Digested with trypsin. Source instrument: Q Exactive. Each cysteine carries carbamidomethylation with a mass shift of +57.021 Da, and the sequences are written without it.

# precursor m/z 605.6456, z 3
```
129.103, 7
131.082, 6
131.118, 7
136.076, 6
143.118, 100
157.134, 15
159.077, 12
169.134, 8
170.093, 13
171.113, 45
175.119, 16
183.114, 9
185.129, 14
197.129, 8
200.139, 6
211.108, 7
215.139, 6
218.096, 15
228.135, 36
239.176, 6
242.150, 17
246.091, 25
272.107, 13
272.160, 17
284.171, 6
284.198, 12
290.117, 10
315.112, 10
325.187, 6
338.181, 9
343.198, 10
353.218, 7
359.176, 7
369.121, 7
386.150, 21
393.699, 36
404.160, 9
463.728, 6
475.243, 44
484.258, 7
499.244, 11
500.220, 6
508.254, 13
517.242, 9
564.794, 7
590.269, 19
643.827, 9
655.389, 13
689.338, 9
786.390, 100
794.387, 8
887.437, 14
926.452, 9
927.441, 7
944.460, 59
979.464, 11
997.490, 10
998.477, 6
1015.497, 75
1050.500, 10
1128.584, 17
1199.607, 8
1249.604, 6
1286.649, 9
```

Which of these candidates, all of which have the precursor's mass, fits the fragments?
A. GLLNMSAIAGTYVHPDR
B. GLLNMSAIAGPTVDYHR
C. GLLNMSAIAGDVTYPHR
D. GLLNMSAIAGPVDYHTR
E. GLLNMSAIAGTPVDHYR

Final answer: E, GLLNMSAIAGTPVDHYR. Tally of matched b and y ions: 14 for A, 15 for B, 12 for C, 12 for D and 18 for E.

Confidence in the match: confident
Interpreted peaks: y_1 = 175.119, y_2 = 338.181, y_3 = 475.243, y_4 = 590.269, y_5 = 689.338, y_6 = 786.390, y_6^2+ = 393.699, y_7 = 887.437, y_8 = 944.460, y_9 = 1015.497, y_9^2+ = 508.254, y_10 = 1128.584, y_10^2+ = 564.794, y_11 = 1199.607, y_12 = 1286.649, y_12^2+ = 643.827, b_2 = 171.113, b_3 = 284.198, y_8-H2O = 926.452, y_8-NH3 = 927.441, y_8-H2O^2+ = 463.728, y_9-H2O = 997.490, y_9-NH3 = 998.477, y_9-H2O^2+ = 499.244, a_2 = 143.118, int(SA-CO) = 131.082, int(AI-CO) = 157.134, int(SA) = 159.077, int(PV-CO) = 169.134, int(AI) = 185.129, int(PV) = 197.129, int(LN-CO) = 200.139, int(NM-CO) = 218.096, int(LN) = 228.135, int(IAG) = 242.150, int(NM) = 246.091, int(MSA-H2O) = 272.107, int(SAI) = 272.160, int(MSA) = 290.117, int(SAIA) = 343.198, int(LNM) = 359.176, int(NMSA) = 404.160, immonium Y = 136.076